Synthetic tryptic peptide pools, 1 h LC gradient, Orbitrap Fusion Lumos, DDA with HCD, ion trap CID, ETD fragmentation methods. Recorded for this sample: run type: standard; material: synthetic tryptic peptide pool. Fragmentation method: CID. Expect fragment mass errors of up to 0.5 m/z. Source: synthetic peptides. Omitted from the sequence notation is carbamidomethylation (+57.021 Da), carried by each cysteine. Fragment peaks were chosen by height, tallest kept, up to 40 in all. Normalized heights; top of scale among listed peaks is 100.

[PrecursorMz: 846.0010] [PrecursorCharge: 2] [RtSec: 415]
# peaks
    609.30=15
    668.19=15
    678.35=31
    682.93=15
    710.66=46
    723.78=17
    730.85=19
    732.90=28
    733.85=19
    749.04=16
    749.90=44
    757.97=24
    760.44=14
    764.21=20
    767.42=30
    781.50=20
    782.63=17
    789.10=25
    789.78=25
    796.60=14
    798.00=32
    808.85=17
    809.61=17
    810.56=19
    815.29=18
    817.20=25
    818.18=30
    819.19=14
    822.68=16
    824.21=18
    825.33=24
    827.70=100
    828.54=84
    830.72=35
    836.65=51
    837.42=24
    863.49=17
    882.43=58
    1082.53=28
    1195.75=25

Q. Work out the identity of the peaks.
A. {"678.35": "y5", "825.33": "y6 +F", "882.43": "y7 +G", "1082.53": "y9 +SL", "1195.75": "y10 +L", "796.60": "y14++", "609.30": "b6", "781.50": "a8", "836.65": "prec-H2O++"}

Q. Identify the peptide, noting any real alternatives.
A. VLLGLLSLGFENFIR
Est. probability: 0.99

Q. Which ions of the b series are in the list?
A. b6.

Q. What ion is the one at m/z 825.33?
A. Ion: y6. m/z: 825.33. Corresponds to the last 6 residues (FENFIR), charge 1+.

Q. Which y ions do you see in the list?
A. y5, y6, y7, y9, y10 and y14.